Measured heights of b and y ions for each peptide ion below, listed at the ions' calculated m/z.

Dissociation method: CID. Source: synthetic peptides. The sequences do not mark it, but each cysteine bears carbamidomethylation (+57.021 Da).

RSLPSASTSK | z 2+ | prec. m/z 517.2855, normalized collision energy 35
147.113;2 <y1>
234.145;50 <y2>
244.140;12 <b2>
247.134;2 <y5^2>
306.677;4 <b6^2>
335.193;33 <y3>
339.177;8 <y7^2>
350.193;4 <b7^2>
357.224;35 <b3>
395.719;6 <y8^2>
400.717;17 <b8^2>
422.225;52 <y4>
439.235;19 <y9^2>
444.233;15 <b9^2>
454.277;15 <b4>
493.262;100 <y5>
541.309;21 <b5>
580.294;4 <y6>
612.346;67 <b6>
677.346;42 <y7>
699.378;58 <b7>
790.430;4 <y8>
800.426;94 <b8>
877.463;21 <y9>
887.458;83 <b9>

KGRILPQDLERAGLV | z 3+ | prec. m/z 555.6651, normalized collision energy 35
171.616;3 <b3^2>
186.124;1 <b2>
228.158;3 <b4^2>
231.170;6 <y2>
258.169;3 <y5^2>
284.700;8 <b5^2>
288.192;3 <y3>
322.690;3 <y6^2>
333.227;16 <b6^2>
342.225;10 <b3>
359.229;4 <y4>
379.232;6 <y7^2>
397.256;39 <b7^2>
436.745;3 <y8^2>
455.309;83 <b4>
511.311;69 <b9^2>
515.330;28 <y5>
568.393;35 <b5>
575.833;10 <b10^2>
605.843;10 <y11^2>
644.373;73 <y6>
653.883;16 <b11^2>
662.385;9 <y12^2>
665.446;15 <b6>
689.402;19 <b12^2>
717.912;70 <b13^2>
740.436;10 <y13^2>
757.457;73 <y7>
768.946;55 <y14^2>
774.454;100 <b14^2>
793.504;8 <b7>
872.484;63 <y8>
908.531;8 <b8>
1000.542;8 <y9>
1097.595;5 <y10>

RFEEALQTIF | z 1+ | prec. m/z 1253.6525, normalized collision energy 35
433.219;22 <b3>
562.262;49 <b4>
633.299;10 <b5>
746.383;25 <b6>
821.440;1 <y7>
874.442;24 <b7>
975.489;55 <b8>
1088.573;100 <b9>